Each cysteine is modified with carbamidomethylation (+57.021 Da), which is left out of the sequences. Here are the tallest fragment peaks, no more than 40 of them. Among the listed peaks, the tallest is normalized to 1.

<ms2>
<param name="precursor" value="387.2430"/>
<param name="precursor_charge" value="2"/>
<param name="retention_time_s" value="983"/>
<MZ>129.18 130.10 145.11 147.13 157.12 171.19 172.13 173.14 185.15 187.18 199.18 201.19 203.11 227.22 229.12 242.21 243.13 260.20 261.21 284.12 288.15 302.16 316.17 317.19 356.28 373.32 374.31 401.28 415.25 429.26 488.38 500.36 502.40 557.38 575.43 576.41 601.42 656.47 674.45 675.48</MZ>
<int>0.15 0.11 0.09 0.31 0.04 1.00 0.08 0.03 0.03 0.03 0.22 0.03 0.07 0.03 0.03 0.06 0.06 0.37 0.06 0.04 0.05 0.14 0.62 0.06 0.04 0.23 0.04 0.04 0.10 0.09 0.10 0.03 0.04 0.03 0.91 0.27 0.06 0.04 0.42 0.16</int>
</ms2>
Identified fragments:
y_1 147.13
y_2 260.20
y_3 373.32
y_4 488.38
y_5 575.43
y_6 674.45
b_2 199.18
b_4 401.28
y_1-H2O 129.18
y_2-H2O 242.21
y_2-NH3 243.13
y_3-NH3 356.28
y_5-H2O 557.38
y_6-H2O 656.47
a_2 171.19
y_3 iso1 374.31
y_5 iso1 576.41
y_6 iso1 675.48
Ranked matches:
* VVSDLLK [0.99]
Modifications: none; Calculated monoisotopic mass: 772.4695 Da; Intensity explained: 70%; Source protein: Elongation factor 2 (fusA, A9A4F5); Organism: Nitrosopumilus maritimus; Neutral mass: 772.471 Da; Order not shown by the fragments: none

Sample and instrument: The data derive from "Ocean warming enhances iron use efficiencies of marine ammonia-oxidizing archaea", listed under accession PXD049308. organism=Nitrosopumilus maritimus SCM1. Recorded for this sample: strain: SCM1; material: whole cells; medium: trace metal clean medium with 1 mM ammonia. Digestion of the proteins employed trypsin. Data were collected on Orbitrap Fusion. The fragment scans are low resolution (about ±0.5 m/z).